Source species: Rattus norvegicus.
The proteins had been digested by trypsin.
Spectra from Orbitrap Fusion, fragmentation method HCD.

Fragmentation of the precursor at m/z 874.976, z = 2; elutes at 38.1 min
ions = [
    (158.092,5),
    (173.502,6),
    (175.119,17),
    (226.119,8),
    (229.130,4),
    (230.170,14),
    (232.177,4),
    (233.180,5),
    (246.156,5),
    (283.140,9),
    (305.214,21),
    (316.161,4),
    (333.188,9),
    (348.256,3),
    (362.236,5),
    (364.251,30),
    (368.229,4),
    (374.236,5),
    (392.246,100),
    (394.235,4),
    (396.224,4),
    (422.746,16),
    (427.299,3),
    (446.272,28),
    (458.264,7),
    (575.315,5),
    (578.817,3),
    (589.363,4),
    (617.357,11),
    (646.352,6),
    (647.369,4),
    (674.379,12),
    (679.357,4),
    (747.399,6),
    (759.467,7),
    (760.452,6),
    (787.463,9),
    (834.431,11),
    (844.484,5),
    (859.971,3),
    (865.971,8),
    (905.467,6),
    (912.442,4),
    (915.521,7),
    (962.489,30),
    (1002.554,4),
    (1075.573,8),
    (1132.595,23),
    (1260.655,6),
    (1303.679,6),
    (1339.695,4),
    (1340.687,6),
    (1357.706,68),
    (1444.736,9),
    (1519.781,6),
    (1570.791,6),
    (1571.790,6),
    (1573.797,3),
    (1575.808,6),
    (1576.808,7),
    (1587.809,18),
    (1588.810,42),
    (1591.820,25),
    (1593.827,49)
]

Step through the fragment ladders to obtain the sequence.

The precursor appears at m/z 874.976 with charge 2+; its neutral mass is 1747.937 Da.

y series (read from the C-terminus; start 19.018, water plus a proton):
y1 175.119: +156.101 = R
y2 246.156: +71.037 = A
y3 333.188: +87.032 = S
y4 446.272: +113.084 = L/I
y5 575.315: +129.043 = E
y6 646.352: +71.037 = A
y7 747.399: +101.047 = T
y8 834.431: +87.032 = S
y9 905.467: +71.036 = A
y10 962.489: +57.022 = G
y11 1075.573: +113.084 = L/I
y12 1132.595: +57.022 = G
y13 1260.655: +128.060 = Q
y14 1357.706: +97.051 = P
From the last y ion to the intact peptide (MH+): 391.24 = S with the terminal +304.21

For the b series, read from the N-terminus and start from a proton (1.007):
b1 392.246: +391.239 = S with the terminal +304.21
b3 617.357: +225.111 = maybe P + Q; order not shown
b4 674.379: +57.022 = G
b5 787.463: +113.084 = L/I
b6 844.484: +57.021 = G
b7 915.521: +71.037 = A
b8 1002.554: +87.033 = S
b(n) 1303.679: +301.125 = maybe D + W; order not shown

The match is [TMTpro]-SPQGLGASTAEISAR (calculated mass 1747.939 Da). Note that the steps do not separate L from I.

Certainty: high
Interpreted peaks:
y1: 175.119
y2: 246.156
y3: 333.188
y4: 446.272
y5: 575.315
y6: 646.352
y7: 747.399
y8: 834.431
y9: 905.467
y10: 962.489
y11: 1075.573
y12: 1132.595
y13: 1260.655
y14: 1357.706
y14(2+): 679.357
b1: 392.246
b3: 617.357
b4: 674.379
b5: 787.463
b6: 844.484
b7: 915.521
b8: 1002.554
b11: 1303.679
y1-NH3: 158.092
y2-NH3: 229.130
y3-NH3: 316.161
y14-H2O: 1339.695
y14-NH3: 1340.687
a1: 364.251
a3: 589.363
a5: 759.467
prec-H2O(2+): 865.971
internal PQ: 226.119
internal PQG: 283.140
internal PQGL: 396.224
whole tag: 305.214